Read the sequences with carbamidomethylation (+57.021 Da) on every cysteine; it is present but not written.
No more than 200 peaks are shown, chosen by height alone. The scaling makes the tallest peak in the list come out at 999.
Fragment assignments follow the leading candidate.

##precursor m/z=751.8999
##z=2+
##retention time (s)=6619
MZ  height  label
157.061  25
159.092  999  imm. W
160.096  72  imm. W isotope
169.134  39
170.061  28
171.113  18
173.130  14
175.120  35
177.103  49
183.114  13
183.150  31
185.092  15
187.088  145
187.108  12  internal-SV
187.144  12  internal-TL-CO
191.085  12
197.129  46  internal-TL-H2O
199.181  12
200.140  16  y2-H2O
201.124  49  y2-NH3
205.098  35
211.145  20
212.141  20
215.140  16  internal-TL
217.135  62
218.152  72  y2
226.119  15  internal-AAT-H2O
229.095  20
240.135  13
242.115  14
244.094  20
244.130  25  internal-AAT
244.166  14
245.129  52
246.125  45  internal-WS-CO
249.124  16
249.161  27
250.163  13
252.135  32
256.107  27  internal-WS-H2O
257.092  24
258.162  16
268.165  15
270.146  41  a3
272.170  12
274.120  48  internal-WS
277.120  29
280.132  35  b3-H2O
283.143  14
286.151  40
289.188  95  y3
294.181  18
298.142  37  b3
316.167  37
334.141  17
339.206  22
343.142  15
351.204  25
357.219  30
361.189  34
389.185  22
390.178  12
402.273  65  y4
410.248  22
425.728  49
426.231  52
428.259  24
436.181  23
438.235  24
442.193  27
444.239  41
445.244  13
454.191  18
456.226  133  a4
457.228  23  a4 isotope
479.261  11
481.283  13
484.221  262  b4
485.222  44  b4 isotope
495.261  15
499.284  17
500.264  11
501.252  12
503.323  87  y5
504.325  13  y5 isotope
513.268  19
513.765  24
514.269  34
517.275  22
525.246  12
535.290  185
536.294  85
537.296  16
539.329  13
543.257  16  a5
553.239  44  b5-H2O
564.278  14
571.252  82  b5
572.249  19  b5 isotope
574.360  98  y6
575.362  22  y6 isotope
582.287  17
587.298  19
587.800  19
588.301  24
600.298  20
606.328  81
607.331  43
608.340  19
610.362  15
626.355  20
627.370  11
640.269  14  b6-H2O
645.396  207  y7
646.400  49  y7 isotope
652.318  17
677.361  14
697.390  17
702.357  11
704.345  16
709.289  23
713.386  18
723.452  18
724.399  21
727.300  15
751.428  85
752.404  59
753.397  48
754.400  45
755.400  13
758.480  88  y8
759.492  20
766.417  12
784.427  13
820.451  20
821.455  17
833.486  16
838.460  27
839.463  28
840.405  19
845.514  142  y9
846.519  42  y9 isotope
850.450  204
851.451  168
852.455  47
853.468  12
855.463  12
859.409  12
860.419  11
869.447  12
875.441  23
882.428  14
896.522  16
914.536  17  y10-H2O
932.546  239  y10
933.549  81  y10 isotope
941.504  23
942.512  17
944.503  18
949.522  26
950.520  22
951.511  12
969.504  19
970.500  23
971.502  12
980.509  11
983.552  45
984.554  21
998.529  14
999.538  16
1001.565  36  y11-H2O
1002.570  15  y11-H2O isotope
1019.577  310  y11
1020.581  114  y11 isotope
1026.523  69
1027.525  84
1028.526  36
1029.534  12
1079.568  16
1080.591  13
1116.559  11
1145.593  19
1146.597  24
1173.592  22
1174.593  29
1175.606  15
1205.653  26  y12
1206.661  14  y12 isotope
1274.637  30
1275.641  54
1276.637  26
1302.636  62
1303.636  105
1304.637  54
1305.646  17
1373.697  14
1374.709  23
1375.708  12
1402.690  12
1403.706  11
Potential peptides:
- [Gln->pyro-Glu]-QSVWSSSIAATLAAK (99%)
Calculated monoisotopic mass: 1501.7777 Da | Intensity explained: 47% | Backbone bonds with an ion: 11 of 14 | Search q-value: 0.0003 | Protein match: Dihydropteridine reductase (101742526, A0A8R2M6A5) | Location: 102-116 | Observed mass: 1501.785 Da | Order not fixed by the main ion series: Q1-V3, A14-K15

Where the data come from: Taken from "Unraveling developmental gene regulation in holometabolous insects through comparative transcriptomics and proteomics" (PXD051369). Species of origin: Bombyx mori. Digestion of the proteins employed trypsin. Which instrument and fragmentation? Orbitrap Exploris 480 and HCD.